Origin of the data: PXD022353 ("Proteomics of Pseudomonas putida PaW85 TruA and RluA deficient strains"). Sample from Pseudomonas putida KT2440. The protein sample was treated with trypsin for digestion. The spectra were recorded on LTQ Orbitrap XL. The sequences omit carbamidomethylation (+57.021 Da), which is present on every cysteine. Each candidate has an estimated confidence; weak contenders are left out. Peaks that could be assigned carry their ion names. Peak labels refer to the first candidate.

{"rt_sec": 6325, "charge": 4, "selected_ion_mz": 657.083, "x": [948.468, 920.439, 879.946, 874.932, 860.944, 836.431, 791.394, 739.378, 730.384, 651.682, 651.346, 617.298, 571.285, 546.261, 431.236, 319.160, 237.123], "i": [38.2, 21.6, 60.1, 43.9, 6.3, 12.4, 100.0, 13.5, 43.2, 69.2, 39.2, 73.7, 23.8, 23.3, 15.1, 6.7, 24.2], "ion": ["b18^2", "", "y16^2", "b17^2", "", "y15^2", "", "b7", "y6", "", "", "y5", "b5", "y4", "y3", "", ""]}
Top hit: VDRAEPAQSGLARPDNAFLADQQR
Confidence in the match: 90%
PTMs: none; Molecular formula: C110H177N37O38; Explained intensity: 57%; Bond coverage: 9 of 23; Protein: FAD dependent oxidoreductase domain-containing protein (PP_4931, Q88D96); Observed mass: 2624.303 Da; Residues the ladder does not order: V1-E5, P6-A7, G10-A17, Q22-R24